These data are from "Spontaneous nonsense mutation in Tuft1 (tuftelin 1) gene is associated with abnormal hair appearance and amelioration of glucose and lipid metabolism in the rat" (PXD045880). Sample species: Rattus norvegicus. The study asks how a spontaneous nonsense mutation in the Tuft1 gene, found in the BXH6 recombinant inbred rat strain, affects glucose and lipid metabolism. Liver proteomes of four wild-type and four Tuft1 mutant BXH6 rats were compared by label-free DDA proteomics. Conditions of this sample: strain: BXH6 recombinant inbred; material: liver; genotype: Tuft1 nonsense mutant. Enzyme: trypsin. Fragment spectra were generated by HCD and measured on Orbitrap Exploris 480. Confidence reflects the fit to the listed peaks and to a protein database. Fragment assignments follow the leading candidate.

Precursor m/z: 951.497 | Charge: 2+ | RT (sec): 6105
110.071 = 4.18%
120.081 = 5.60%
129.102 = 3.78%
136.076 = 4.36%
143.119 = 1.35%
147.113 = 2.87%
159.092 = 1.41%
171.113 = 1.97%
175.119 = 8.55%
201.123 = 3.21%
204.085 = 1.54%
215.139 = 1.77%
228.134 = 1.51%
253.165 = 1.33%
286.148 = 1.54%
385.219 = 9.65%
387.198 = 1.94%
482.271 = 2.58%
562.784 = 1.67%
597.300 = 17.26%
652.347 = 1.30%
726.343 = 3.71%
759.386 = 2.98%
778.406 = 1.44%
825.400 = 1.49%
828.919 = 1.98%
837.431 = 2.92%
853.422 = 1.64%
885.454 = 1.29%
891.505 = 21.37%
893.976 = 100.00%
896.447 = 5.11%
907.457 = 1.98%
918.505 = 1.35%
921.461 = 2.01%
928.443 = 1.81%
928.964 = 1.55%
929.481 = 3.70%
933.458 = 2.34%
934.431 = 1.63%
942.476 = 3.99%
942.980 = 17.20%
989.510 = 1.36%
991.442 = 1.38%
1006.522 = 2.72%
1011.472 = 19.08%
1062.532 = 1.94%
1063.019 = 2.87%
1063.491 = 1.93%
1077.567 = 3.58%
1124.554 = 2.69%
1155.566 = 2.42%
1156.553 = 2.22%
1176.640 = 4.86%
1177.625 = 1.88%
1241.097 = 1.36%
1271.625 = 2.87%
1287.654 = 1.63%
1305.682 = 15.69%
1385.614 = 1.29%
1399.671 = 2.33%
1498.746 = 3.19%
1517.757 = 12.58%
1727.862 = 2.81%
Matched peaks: 175.119 -> y1 | 891.505 -> y7 | 1006.522 -> y8 | 1077.567 -> y9 | 1176.640 -> y10 | 1305.682 -> y11 | 1517.757 -> y13 | 759.386 -> y13(2+) | 837.431 -> y14(2+) | 893.976 -> y15(2+) | 385.219 -> b3 | 482.271 -> b4 | 597.300 -> b5 | 726.343 -> b6 | 825.400 -> b7 | 896.447 -> b8 | 1011.472 -> b9 | 1124.554 -> b10 | 562.784 -> b10(2+) | 1271.625 -> b11 | 1399.671 -> b12 | 1498.746 -> b13 | 1727.862 -> b15 | 286.148 -> y2-NH3 | 387.198 -> y3-NH3 | 989.510 -> y8-NH3 | 1287.654 -> y11-H2O | 828.919 -> y14-NH3(2+) | 885.454 -> y15-NH3(2+) | 201.123 -> a2 | 942.476 -> precursor-H2O(2+) | 942.980 -> precursor-NH3(2+) | 143.119 -> internal VA-CO | 171.113 -> internal VA | 228.134 -> internal QV | 120.081 -> F immonium
Call: DLRPDEVADLFQVTQR
Match confidence: 99%
Elemental formula: C82H132N24O28
Theoretical neutral mass: 1900.9643 Da
Intensity explained: 83%
Backbone bonds with an ion: 14 of 15
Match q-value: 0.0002
Source protein: Bis(5'-adenosyl)-triphosphatase (Fhit, Q9JIX3)
Position in protein: 49-64
Species: Rattus norvegicus
Neutral mass: 1900.979 Da
Residues whose order the peaks leave open: T14-Q15